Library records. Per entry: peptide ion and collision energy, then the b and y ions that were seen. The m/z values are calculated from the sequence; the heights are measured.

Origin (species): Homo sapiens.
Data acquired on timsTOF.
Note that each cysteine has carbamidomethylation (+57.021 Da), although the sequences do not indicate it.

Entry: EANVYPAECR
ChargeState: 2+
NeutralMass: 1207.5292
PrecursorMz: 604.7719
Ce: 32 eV
peak_list:
  632.282: 999  # y5
  795.345: 462  # y6
  894.414: 152  # y7
  335.150: 136  # y2
  535.229: 115  # y4
  315.130: 86  # b3
  577.262: 84  # b5
  1008.457: 77  # y8
  414.198: 68  # b4

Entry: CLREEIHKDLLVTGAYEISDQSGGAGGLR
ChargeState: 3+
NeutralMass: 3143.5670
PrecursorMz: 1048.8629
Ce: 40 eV
peak_list:
  704.374: 999  # b11++
  753.909: 753  # b12++
  804.432: 637  # b13++
  1172.598: 615  # y23++
  1172.086: 521  # b20++
  868.462: 478  # b15++
  769.366: 442  # y16++
  938.451: 427  # b7
  1071.057: 427  # b18++
  705.336: 405  # y14++
  1236.115: 405  # b21++
  1409.666: 362  # y14
  1117.560: 304  # y12
  1004.476: 217  # y11
  819.890: 159  # y17++
  587.326: 80  # y7

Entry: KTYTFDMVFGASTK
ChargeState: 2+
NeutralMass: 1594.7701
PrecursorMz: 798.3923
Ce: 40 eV
peak_list:
  709.388: 999  # y7
  610.320: 989  # y6
  463.251: 863  # y5
  887.397: 727  # b7
  986.465: 621  # b8
  840.428: 543  # y8
  1203.571: 534  # y11
  393.213: 514  # b3
  955.455: 475  # y9
  1190.555: 466  # b10
  756.356: 417  # b6
  1102.524: 223  # y10
  1366.635: 213  # y12
  494.261: 107  # b4

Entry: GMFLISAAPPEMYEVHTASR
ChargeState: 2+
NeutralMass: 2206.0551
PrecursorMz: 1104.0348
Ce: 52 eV
peak_list:
  1416.658: 999  # y12
  336.138: 835  # b3
  571.295: 658  # y5
  791.412: 639  # b8
  562.306: 600  # b5
  434.236: 563  # y4
  449.222: 563  # b4
  720.375: 474  # b7
  670.363: 443  # y6
  1487.695: 348  # y13
  962.469: 259  # y8

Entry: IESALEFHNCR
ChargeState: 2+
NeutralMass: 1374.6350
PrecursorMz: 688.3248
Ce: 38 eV
peak_list:
  449.193: 999  # y3
  862.362: 936  # y6
  733.320: 888  # y5
  1041.500: 840  # b9
  1133.516: 460  # y9
  975.447: 159  # y7

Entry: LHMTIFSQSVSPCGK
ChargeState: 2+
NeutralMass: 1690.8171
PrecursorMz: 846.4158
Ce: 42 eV
peak_list:
  483.238: 999  # b4
  548.250: 743  # y5
  382.191: 674  # b3
  251.150: 589  # b2
  1045.514: 457  # b9
  647.318: 449  # y6
  461.218: 441  # y4
  949.441: 441  # y9
  364.165: 387  # y3
  1096.509: 387  # y10
  958.482: 356  # b8
  596.323: 341  # b5
  743.391: 333  # b6
  862.409: 287  # y8
  734.350: 263  # y7
  1441.681: 256  # y13
  1231.614: 178  # b11
  1144.582: 70  # b10

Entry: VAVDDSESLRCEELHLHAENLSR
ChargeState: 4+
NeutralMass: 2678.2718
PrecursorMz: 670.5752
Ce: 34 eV
peak_list:
  470.254: 999  # y8++
  538.783: 919  # y9++
  804.383: 899  # y13++
  826.417: 789  # y7
  489.278: 759  # y4
  689.358: 719  # y6
  939.501: 539  # y8
  618.321: 529  # y5

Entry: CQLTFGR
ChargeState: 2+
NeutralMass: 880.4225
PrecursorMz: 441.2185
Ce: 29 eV
peak_list:
  593.341: 999  # y5
  480.257: 867  # y4
  402.181: 757  # b3
  289.096: 566  # b2
  721.399: 558  # y6

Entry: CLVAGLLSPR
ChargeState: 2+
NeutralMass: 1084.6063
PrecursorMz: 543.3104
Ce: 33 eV
peak_list:
  812.499: 999  # y8
  713.430: 817  # y7
  272.172: 502  # y2
  472.288: 471  # y4
  373.190: 391  # b3
  642.393: 382  # y6
  585.372: 342  # y5
  359.204: 311  # y3
  444.228: 271  # b4
  925.583: 186  # y9
  814.449: 178  # b8
  274.122: 173  # b2

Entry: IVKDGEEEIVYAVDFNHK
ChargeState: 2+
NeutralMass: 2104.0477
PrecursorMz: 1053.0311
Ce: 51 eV
peak_list:
  398.215: 999  # y3
  642.346: 590  # b6
  660.310: 504  # y5
  1092.547: 434  # y9
  1013.515: 379  # b9
  830.416: 343  # y7
  993.479: 303  # y8
  900.431: 227  # b8
  284.172: 222  # y2
  1112.583: 202  # b10
  1205.631: 55  # y10

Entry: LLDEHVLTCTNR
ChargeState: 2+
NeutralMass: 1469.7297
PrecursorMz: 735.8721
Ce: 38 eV
peak_list:
  863.440: 999  # y7
  651.288: 588  # y5
  764.372: 539  # y6
  1000.499: 509  # y8
  820.456: 88  # b7

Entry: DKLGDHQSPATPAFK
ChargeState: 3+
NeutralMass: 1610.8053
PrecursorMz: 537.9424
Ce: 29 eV
peak_list:
  397.693: 999  # b7++
  462.271: 950  # y4
  294.181: 761  # y2
  441.209: 719  # b8++
  946.499: 719  # y9
  357.213: 594  # b3
  881.411: 594  # b8
  542.283: 531  # y10++
  409.724: 468  # y8++
  731.409: 307  # y7
  818.441: 307  # y8
  628.307: 265  # y12++
  666.321: 265  # b6
  1049.501: 70  # b10

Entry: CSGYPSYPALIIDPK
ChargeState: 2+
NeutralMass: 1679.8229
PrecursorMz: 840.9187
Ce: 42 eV
peak_list:
  698.445: 999  # y6
  305.091: 827  # b3
  815.303: 827  # b7
  468.155: 781  # b4
  585.361: 655  # y5
  1209.561: 597  # b11
  866.535: 494  # y8
  1213.683: 494  # y11
  472.277: 425  # y4
  359.193: 402  # y3

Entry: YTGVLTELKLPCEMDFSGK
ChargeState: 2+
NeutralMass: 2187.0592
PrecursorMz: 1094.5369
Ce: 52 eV
peak_list:
  1118.646: 999  # b10
  553.262: 822  # y5
  635.340: 718  # b6
  1070.428: 572  # y9
  1424.691: 541  # y12
  421.208: 489  # b4
  438.235: 489  # y4
  1553.734: 437  # y13